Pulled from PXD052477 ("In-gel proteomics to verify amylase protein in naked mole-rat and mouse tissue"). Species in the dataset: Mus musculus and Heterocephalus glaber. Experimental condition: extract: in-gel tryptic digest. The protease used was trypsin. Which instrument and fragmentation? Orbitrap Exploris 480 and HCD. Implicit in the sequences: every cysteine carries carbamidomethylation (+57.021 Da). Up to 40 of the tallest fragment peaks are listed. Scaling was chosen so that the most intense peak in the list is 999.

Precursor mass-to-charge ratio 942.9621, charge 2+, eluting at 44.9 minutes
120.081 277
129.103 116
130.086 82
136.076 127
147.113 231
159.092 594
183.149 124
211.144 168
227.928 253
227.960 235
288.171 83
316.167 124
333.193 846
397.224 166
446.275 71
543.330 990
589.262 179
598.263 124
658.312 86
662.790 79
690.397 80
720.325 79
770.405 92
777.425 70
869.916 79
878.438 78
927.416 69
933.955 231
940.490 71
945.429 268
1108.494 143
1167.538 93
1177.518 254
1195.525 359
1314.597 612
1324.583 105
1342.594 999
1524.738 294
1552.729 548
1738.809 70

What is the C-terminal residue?
Lysine, i.e. K.

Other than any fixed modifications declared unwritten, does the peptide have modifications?
No, there is none to report.

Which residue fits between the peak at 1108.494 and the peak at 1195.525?
The separation is 87.031, consistent with serine (S) at residue mass 87.032.

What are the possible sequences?
ETDRGVSAEYSFPLWK (prob. 0.99)

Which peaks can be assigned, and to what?
120.081: imm(F)
129.103: y1-H2O
130.086: y1-NH3
136.076: imm(Y)
147.113: y1
159.092: imm(W)
183.149: internal PL-CO
211.144: internal PL
316.167: y2-NH3
333.193: y2
397.224: internal PLW
446.275: y3
543.330: y4
589.262: b11-H2O++
598.263: b11++
658.312: b6
662.790: b12-H2O++
690.397: y5
720.325: b13++
770.405: y13++
777.425: y6
869.916: b15++
878.438: y15++
927.416: b9-H2O
933.955: parent-H2O++
940.490: y7
945.429: b9
1108.494: b10
1177.518: b11-H2O
1195.525: b11
1314.597: a12
1324.583: b12-H2O
1342.594: b12
1524.738: a14
1552.729: b14
1738.809: b15

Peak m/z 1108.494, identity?
The ion b10 gives the peak at m/z 1108.494; it corresponds to the first 10 residues (ETDRGVSAEY), charge 1+.